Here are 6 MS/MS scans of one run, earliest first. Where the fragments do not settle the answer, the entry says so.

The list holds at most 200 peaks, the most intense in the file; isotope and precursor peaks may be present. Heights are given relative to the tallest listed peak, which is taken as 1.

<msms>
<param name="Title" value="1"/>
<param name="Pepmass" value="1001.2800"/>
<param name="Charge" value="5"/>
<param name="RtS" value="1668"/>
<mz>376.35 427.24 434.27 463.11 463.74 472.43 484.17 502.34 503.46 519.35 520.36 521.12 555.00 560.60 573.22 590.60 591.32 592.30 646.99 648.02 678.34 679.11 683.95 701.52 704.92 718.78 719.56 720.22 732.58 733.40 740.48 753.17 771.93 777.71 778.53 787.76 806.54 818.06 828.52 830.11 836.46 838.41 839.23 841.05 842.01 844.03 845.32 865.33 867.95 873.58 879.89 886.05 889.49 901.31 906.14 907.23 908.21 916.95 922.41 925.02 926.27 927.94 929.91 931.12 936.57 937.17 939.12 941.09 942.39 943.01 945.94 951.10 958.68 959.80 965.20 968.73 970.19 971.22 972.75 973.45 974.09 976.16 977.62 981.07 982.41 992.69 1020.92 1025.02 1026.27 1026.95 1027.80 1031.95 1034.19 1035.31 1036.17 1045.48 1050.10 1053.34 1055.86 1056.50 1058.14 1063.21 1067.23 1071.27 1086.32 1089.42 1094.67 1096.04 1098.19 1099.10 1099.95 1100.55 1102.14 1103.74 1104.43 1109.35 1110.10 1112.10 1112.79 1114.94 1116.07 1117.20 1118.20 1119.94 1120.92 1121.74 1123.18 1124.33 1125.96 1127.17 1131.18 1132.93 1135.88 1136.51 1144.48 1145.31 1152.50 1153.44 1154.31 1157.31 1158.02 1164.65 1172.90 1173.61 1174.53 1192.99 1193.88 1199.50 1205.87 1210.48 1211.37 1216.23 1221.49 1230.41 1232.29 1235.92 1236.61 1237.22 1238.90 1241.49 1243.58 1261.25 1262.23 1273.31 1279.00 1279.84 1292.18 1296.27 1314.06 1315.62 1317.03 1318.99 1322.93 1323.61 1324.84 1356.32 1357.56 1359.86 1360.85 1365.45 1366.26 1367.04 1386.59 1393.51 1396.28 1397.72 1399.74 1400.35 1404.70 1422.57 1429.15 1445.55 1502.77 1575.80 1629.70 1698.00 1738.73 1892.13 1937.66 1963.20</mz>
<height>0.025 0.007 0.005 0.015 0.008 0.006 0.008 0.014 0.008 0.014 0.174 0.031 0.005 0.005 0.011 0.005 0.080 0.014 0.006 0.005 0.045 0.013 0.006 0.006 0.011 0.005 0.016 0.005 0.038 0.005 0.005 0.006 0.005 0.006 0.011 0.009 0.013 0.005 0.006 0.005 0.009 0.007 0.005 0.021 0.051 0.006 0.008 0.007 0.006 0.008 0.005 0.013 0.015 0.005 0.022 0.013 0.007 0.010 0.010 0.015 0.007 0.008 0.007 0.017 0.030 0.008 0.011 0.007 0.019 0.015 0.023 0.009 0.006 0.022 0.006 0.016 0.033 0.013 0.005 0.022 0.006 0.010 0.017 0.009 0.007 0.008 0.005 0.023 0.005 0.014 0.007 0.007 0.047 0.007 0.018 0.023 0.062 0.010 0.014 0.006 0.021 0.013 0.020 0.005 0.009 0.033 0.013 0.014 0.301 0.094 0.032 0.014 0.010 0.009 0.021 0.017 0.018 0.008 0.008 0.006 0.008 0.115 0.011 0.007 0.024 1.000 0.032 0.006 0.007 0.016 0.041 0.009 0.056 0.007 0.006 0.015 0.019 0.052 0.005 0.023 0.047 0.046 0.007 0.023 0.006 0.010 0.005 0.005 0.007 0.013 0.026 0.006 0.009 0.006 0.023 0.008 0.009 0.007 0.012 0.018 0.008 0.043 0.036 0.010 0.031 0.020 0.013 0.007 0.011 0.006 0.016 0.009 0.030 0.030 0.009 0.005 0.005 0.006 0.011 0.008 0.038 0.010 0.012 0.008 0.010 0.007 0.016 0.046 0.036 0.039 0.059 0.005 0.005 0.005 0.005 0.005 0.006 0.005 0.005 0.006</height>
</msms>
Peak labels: 376.35 (y(1) +K[+229.1629]), 520.36 (y(3) +GS), 591.32 (y(4) +A), 1157.31 (y(17)^2), 936.57 (y(22)^3), 1089.42 (b(7)), 1323.61 (b(9) +PH), 842.01 (b(12)^2 +TEE), 906.14 (b(13)^2 +Q), 970.19 (b(14)^2 +Q), 1034.19 (b(15)^2 +Q), 1098.19 (b(16)^2 +Q), 1261.25 (b(19)^2 +PQT), 592.30 (y(4) iso1)
Candidates, best first: {"[+229.1629]-MQVDQEEPHTEEQQQQPQTPAENK[+229.1629]AESEEMETSQAGSK[+229.1629] via the M+1 peak": 0.80, "[+229.1629]-MQVDQEEPHTEEQQQQPQTPAEN[+0.9840]K[+229.1629]AESEEMETSQAGSK[+229.1629]": 0.15}
From protein: Heat shock 70 kDa protein 4 (Hspa4, Q61316)
Neutral mass: 5001.364 Da (M+1 peak)

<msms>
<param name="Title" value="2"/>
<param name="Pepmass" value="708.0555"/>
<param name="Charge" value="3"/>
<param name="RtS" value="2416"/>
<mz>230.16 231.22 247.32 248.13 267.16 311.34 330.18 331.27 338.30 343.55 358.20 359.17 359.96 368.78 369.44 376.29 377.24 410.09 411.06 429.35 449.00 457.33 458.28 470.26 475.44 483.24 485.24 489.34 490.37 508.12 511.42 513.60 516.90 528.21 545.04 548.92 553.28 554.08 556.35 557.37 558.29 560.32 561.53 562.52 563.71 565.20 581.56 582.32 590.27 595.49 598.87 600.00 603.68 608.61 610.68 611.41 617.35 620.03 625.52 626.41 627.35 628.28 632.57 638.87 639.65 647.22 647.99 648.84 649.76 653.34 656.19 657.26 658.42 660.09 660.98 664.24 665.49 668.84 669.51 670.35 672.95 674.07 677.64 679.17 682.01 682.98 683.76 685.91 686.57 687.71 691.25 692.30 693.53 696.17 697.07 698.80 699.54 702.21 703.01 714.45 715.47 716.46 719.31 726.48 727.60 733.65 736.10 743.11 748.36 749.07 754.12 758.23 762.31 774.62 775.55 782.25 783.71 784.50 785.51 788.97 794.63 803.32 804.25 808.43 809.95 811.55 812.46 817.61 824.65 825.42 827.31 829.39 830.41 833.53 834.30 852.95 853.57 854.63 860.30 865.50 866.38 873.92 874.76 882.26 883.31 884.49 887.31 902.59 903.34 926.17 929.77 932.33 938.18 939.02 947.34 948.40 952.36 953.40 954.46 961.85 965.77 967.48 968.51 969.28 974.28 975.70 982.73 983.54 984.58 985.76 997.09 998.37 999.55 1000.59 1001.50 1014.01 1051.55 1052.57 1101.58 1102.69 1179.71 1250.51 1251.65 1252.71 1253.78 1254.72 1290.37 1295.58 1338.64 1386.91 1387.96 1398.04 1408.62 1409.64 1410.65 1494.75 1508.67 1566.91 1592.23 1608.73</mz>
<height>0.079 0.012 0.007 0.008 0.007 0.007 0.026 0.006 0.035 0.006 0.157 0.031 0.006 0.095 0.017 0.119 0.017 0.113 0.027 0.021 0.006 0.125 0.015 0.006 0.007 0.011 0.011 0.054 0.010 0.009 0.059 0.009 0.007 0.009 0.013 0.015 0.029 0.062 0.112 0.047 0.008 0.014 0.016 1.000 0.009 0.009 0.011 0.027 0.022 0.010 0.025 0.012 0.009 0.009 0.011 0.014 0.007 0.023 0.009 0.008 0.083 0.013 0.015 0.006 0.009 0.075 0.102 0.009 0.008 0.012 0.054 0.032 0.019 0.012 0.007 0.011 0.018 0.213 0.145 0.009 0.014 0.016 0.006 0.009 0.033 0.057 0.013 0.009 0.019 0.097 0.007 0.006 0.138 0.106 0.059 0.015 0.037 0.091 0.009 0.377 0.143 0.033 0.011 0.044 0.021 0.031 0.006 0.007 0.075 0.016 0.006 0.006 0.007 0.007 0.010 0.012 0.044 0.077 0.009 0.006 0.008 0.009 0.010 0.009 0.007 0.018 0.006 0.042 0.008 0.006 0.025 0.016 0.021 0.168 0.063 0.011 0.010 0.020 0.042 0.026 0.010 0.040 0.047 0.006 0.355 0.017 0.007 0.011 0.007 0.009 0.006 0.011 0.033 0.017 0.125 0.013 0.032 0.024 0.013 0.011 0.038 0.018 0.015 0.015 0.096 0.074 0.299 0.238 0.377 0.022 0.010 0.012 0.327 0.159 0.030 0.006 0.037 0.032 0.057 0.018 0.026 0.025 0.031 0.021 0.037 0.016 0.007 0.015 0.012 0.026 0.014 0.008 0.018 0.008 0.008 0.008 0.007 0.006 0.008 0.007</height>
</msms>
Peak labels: 376.29 (y(1) +K[+229.1629]), 489.34 (y(2) +L), 714.45 (y(5) +GPA), 562.52 (y(9)^2), 620.03 (y(10)^2 +D), 748.36 (y(13)^2 +VTG), 833.53 (y(15)^2 +VA), 883.31 (y(16)^2 +V), 358.20 (b(1) +[+229.1629]-Q), 457.33 (b(2) +V), 556.35 (b(3) +V), 627.35 (b(4) +A), 726.48 (b(5) +V), 999.55 (b(8) +TGD), 817.61 (b(15)^2), 553.28 (y(9)-H2O^2), 330.18 (a(1)), 429.35 (a(2)), 702.21 (precursor-H2O^3), 359.17 (b(1) iso1), 377.24 (y(1) iso1), 458.28 (b(2) iso1), 490.37 (y(2) iso1), 557.37 (b(3) iso1), 628.28 (b(4) iso1), 715.47 (y(5) iso1), 727.60 (b(5) iso1), 1000.59 (b(8) iso1)
Candidates, best first: {"[+229.1629]-QVVAVTGDGTNDGPALK[+229.1629] with a sodium ion in place of a proton (+21.982 Da) (unlocalised)": 0.90}
Neutral mass: 2121.145 Da

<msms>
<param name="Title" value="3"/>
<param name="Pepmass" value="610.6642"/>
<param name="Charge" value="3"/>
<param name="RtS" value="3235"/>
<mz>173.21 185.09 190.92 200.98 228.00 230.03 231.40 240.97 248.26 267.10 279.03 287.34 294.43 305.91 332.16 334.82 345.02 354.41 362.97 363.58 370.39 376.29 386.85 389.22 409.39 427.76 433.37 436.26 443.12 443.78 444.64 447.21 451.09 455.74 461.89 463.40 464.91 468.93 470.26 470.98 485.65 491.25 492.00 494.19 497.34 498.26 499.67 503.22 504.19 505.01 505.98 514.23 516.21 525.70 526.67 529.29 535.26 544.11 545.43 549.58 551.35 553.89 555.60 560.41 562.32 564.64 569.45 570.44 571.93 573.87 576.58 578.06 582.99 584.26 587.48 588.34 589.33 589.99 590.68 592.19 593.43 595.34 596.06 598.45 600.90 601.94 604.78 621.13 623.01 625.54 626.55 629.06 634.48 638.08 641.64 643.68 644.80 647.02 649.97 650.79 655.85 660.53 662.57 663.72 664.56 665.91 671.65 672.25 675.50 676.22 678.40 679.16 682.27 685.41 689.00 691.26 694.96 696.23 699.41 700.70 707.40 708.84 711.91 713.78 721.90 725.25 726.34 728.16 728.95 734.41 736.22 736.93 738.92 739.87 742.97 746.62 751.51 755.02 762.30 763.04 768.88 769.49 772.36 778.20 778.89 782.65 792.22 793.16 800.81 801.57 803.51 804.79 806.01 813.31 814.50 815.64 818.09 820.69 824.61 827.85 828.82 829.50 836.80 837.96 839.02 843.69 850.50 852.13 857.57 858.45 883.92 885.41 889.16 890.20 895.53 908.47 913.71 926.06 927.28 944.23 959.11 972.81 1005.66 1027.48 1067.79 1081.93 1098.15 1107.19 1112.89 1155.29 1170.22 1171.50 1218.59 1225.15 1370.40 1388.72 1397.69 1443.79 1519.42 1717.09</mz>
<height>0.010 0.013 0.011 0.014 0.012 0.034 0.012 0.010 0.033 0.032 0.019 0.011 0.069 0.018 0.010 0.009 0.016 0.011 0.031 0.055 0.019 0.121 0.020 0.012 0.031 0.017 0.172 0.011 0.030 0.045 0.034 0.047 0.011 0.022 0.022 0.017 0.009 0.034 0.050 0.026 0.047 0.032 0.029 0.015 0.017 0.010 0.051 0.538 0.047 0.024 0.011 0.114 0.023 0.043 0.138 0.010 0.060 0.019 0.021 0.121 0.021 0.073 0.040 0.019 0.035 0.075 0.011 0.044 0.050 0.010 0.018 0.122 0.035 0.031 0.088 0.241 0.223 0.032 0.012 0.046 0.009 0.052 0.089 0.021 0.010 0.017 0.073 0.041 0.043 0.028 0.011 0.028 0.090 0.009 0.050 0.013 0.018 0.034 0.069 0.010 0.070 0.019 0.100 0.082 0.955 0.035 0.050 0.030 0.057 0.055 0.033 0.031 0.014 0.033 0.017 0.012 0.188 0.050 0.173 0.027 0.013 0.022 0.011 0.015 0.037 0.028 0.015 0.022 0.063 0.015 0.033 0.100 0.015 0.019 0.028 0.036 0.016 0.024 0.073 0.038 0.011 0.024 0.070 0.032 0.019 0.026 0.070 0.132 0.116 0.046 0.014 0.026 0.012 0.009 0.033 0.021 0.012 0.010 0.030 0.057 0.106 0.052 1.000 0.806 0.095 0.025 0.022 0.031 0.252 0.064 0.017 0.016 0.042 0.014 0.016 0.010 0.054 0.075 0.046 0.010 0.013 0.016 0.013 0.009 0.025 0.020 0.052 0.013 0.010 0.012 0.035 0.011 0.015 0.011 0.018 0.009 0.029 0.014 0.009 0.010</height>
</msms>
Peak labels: 376.29 (y(1) +K[+229.1629]), 433.37 (y(2) +G), 584.26 (y(3) +E[+21.9819]), 470.26 (y(6)^2 +NQL), 526.67 (y(7)^2 +L), 664.56 (y(9)^2 +FQ), 721.90 (y(10)^2 +D), 772.36 (y(11)^2 +T), 1397.69 (b(10)), 699.41 (b(10)^2), 503.22 (b(3) or b(7)^2)
Candidates, best first: {"[+229.1629]-GTDFQLNQLEGK[+229.1629] plus a sodium ion in place of a proton (+21.982 Da), site not determined": 0.90}
Neutral mass: 1828.971 Da

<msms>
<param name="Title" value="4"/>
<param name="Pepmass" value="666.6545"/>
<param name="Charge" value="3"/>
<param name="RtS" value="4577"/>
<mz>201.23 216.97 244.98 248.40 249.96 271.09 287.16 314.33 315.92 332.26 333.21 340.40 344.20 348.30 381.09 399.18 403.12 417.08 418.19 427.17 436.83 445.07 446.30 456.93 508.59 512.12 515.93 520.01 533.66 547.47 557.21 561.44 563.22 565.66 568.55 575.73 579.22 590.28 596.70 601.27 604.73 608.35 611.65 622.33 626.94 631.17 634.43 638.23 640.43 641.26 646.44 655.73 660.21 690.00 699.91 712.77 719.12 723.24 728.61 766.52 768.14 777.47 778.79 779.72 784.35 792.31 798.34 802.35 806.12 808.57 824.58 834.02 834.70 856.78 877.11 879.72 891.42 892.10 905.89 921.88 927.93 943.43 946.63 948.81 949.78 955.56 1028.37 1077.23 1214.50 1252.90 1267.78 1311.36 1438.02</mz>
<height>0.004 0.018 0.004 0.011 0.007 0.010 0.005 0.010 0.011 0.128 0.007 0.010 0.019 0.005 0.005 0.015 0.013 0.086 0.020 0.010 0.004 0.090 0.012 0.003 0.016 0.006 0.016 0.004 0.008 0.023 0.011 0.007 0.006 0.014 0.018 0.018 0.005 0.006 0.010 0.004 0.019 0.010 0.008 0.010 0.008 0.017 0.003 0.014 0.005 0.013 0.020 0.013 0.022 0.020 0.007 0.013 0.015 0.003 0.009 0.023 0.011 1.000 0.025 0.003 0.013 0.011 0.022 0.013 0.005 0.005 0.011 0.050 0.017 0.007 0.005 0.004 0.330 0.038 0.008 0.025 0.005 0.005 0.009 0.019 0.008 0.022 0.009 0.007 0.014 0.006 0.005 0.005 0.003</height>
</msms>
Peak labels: 777.47 (y(13)^2), 834.02 (y(14)^2 +I), 891.42 (y(15)^2 +D), 332.26 (b(3) +TDD), 445.07 (b(4) +I), 798.34 (b(14)^2), 417.08 (a(4))
Candidates, best first: {"TDDIPELHMDLSDIVER": 0.99}
PTMs: none
Explained intensity: 64%
From protein: Ubiquitin carboxyl-terminal hydrolase 32 (Usp32, F8VPZ3)
Neutral mass: 1996.942 Da

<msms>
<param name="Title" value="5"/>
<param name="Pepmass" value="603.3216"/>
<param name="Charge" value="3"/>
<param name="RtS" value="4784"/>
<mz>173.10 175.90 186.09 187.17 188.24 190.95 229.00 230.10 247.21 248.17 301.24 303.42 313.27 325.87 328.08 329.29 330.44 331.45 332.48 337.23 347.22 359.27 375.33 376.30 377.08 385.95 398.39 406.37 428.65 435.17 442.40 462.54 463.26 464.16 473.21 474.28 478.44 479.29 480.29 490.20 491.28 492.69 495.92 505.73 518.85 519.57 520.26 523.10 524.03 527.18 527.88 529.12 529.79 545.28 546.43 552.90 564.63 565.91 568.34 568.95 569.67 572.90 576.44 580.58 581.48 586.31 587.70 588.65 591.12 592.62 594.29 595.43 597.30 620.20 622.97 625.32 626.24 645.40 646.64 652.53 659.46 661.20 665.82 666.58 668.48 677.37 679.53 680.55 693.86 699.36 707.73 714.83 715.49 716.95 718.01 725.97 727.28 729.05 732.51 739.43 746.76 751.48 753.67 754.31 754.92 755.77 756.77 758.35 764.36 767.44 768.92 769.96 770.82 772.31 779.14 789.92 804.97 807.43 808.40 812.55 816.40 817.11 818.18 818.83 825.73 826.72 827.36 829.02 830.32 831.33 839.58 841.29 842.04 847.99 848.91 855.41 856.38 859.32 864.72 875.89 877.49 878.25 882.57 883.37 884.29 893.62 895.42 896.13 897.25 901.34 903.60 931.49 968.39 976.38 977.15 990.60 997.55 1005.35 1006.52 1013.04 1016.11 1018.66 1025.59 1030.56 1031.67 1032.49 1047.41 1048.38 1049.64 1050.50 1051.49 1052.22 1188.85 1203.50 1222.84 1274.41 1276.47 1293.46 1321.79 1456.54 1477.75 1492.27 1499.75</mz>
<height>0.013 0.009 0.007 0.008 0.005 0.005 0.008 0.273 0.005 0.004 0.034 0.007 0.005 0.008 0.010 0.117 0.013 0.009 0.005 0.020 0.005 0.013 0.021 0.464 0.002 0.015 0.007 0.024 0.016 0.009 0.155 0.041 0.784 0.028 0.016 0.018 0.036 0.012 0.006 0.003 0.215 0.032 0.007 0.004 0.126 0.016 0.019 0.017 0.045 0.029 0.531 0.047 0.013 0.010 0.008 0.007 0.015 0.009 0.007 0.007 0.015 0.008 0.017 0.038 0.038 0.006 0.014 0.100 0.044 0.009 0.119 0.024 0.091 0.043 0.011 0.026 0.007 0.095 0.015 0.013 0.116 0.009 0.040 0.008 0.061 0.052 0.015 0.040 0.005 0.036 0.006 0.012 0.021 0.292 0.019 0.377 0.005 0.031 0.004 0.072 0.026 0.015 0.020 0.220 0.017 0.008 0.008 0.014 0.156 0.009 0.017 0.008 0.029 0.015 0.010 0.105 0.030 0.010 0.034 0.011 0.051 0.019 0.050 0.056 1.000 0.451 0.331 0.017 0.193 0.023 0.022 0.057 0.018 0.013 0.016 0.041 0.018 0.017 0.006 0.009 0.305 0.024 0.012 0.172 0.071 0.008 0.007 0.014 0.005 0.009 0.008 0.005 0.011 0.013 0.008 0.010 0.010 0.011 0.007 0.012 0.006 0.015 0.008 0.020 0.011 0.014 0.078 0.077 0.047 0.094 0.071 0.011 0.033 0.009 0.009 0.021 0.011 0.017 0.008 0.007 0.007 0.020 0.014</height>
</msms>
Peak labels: nothing assigned
Candidates, best first: unidentified
Neutral mass: 1806.943 Da

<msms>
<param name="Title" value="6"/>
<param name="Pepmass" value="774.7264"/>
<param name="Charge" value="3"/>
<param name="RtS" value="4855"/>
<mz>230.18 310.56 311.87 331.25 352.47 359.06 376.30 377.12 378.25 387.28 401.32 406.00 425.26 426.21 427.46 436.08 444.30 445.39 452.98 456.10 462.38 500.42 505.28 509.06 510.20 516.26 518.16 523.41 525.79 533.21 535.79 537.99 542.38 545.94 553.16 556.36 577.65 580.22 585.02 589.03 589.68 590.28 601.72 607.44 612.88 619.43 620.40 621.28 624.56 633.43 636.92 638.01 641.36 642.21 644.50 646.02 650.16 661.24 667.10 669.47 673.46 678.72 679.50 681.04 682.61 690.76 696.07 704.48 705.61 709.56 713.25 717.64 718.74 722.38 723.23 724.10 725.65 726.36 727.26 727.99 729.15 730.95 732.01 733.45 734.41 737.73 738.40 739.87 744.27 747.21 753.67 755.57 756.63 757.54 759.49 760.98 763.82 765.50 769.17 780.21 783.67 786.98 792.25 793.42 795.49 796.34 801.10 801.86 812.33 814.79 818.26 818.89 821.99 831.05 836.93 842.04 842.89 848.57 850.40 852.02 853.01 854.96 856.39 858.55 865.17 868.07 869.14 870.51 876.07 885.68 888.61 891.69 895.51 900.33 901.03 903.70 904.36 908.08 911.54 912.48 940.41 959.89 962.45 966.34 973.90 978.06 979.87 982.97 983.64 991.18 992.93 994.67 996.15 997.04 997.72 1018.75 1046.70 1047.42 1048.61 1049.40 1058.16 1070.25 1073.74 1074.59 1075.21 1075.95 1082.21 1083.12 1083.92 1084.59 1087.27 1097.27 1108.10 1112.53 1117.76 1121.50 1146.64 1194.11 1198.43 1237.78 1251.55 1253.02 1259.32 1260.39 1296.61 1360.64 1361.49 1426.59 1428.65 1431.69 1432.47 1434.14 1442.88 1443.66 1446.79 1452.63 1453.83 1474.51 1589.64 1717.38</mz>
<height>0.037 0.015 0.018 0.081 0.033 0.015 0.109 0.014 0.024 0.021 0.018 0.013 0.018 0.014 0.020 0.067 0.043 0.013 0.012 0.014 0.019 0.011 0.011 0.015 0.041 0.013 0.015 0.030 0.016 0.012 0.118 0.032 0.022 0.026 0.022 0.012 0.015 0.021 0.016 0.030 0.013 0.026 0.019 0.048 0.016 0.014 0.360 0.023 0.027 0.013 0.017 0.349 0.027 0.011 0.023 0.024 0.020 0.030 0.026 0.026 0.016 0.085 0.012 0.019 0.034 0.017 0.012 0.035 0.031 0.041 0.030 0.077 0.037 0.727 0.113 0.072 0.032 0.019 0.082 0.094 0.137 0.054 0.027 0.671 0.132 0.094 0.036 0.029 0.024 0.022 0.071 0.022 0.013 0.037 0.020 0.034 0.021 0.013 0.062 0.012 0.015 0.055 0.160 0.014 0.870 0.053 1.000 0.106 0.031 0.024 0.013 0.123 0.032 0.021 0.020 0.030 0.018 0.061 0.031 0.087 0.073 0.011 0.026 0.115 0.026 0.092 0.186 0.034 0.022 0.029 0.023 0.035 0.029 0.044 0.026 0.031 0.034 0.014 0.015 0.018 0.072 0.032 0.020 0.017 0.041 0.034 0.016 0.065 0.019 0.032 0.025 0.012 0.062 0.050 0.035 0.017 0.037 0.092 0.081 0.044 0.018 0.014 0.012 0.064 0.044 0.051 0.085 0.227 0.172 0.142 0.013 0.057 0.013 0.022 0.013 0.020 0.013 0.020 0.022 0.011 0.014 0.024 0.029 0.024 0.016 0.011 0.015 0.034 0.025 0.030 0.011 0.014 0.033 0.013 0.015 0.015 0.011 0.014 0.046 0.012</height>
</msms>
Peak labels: 376.30 (y(1) +K[+229.1629]), 523.41 (y(2) +F), 620.40 (y(3) +P), 733.45 (y(4) +L), 848.57 (y(5) +D), 1048.61 (y(7) +AE), 678.72 (y(10)^2 +GND[+21.9819]), 727.26 (y(11)^2 +P), 801.10 (y(12)^2 +F), 858.55 (y(13)^2 +D), 331.25 (b(1) +[+229.1629]-T), 444.30 (b(2) +L), 607.44 (b(3) +Y), 722.38 (b(4) +D), 638.01 (b(9)^2), 737.73 (b(11)^2 +AE), 1589.64 (b(12) +D), 795.49 (b(12)^2), 852.02 (b(13)^2 +L), 973.90 (b(15)^2 +PF), 377.12 (y(1) iso1), 445.39 (b(2) iso1), 621.28 (y(3) iso1), 723.23 (b(4) iso1), 734.41 (y(4) iso1)
Candidates, best first: {"[+229.1629]-TLYDFPGNDAEDLPFK[+229.1629] with a sodium ion in place of a proton (+21.982 Da) (unlocalised)": 0.90}
Neutral mass: 2321.157 Da

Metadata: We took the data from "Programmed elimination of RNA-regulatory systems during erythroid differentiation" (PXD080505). The study's record names Homo sapiens and Mus musculus. Recorded for this sample: material: sorted blood reticulocytes; method: TMT multiplexed, SPS-MS3 with FAIMS; fraction: BPRP fraction 04. Enzymatic digestion was performed using trypsin. Fragmentation by CID. Fragment tolerance: 0.5 m/z.